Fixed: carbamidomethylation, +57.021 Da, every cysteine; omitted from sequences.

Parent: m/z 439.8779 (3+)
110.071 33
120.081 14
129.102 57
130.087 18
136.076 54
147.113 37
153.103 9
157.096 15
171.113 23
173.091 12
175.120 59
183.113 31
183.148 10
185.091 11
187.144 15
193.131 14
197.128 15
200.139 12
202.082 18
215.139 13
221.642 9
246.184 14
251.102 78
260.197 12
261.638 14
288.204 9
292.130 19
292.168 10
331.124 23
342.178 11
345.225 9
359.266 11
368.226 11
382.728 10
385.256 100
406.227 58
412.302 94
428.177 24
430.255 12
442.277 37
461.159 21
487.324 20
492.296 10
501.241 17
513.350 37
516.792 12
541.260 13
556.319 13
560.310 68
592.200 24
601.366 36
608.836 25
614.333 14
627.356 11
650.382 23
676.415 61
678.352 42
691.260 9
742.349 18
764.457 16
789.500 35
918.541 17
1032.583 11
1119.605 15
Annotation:
- 175.120: y1 +R
- 345.225: y3 +VA
- 442.277: y4 +P
- 221.642: y4²⁺
- 556.319: y5 +N
- 627.356: y6 +A
- 461.159: b3 +HYC
- 592.200: b4 +M
- 110.071: imm(H)
- 136.076: imm(Y)
Top hit: HYCMVANPVAR
Match confidence: confident, 99%
Next best: nothing close
Molecular formula: C56H88N18O15S2 | Mass error: +0.1 ppm | Bond coverage: 7 of 10 | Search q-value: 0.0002 | Protein match: Major vault protein (MVP, Q3SYU9) | Protein's organism: Bos taurus | Stretches of unproven order: H1-C3, V9-A10
Apparently also in the isolation window: TPSNELYKPLR (3+), giving y2 288.204, y3 385.256, y4 513.350, y5 676.415, y6 789.500, y7 918.541, y8 1032.583

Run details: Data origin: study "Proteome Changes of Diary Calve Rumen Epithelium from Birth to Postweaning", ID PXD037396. Source organism: Bos taurus. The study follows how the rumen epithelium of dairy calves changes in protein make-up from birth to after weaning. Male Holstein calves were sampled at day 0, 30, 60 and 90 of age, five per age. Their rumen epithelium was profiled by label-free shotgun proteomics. Sample details: strain: Holstein; material: rumen epithelium. The enzyme used for digestion was trypsin. Which instrument and fragmentation? Q Exactive HF and HCD.